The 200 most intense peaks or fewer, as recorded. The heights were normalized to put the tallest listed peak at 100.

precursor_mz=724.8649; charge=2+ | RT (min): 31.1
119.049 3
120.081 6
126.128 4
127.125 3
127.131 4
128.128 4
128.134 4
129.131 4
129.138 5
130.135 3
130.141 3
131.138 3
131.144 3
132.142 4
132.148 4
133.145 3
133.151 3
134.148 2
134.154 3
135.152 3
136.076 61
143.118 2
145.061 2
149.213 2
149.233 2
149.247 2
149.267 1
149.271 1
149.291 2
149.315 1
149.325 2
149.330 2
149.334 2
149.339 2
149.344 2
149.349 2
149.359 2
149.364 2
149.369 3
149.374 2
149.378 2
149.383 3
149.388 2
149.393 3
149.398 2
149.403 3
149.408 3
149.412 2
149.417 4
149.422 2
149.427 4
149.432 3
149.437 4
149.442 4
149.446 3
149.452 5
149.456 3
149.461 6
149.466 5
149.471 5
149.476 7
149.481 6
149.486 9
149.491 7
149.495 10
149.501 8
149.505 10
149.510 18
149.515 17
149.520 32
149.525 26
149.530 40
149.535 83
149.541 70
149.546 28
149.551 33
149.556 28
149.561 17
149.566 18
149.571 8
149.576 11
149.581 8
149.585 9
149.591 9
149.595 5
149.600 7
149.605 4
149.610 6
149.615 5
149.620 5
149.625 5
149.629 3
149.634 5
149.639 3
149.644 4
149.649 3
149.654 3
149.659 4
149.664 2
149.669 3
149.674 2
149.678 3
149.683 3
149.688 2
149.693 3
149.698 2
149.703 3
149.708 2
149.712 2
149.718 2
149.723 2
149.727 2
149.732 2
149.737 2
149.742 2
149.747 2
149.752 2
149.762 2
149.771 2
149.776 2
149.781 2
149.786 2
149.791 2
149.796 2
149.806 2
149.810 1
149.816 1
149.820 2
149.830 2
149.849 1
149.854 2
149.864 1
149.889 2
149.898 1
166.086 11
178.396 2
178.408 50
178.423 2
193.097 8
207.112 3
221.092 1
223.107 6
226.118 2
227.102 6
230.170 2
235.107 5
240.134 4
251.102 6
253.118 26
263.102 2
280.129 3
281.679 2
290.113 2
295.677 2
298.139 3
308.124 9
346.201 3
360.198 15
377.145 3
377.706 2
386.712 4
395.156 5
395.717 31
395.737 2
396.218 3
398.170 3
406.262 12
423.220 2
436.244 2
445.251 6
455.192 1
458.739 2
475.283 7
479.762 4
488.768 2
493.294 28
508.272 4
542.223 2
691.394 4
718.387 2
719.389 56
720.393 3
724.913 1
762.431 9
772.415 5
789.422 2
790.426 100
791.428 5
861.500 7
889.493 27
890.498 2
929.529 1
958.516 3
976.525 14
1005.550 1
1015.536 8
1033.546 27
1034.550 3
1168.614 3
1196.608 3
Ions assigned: 166.09: y1, 253.12: y2, 406.26: b1, 493.29: b2, 719.39: b4, 790.43: b5, 889.49: b6, 976.53: b7, 1033.55: b8, 1196.61: b9, 235.11: y2-H2O, 398.17: y3-H2O, 455.19: y4-H2O, 542.22: y5-H2O, 475.28: b2-H2O, 772.42: b5-H2O, 958.52: b7-H2O, 1015.54: b8-H2O, 691.39: a4, 762.43: a5, 861.50: a6, 1005.55: a8, 1168.61: a9, 280.13: int PEA-H2O, 290.11: int SGY-H2O, 298.14: int PEA, 308.12: int SGY, 395.16: int SGYS, 120.08: immonium F, 136.08: immonium Y, 126.13: reporter ion, 127.13: reporter ion, 127.13: reporter ion, 128.13: reporter ion, 128.13: reporter ion, 129.13: reporter ion, 129.14: reporter ion, 130.14: reporter ion, 130.14: reporter ion, 131.14: reporter ion, 131.14: reporter ion, 132.14: reporter ion, 132.15: reporter ion, 133.15: reporter ion, 133.15: reporter ion, 134.15: reporter ion, 134.15: reporter ion, 135.15: reporter ion, 720.39: b4 isotope, 791.43: b5 isotope, 890.50: b6 isotope, 1034.55: b8 isotope
Top candidate: (+304.21)-TSPEAVSGYSF
Conf.: 99%
Modified residues: a TMTpro tag on the N-terminus; Calculated mass: 1447.7156 Da; Intensity explained: 36%; Backbone bonds with an ion: 9 of 10; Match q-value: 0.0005; Organism: Homo sapiens; Termini: one end was not made by the enzyme

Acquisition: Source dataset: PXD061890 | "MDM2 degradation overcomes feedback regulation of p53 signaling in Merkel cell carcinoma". The origin of the sample is Homo sapiens. The sample was digested using trypsin. Instrument used: Orbitrap Fusion Lumos. Fragmentation used: HCD.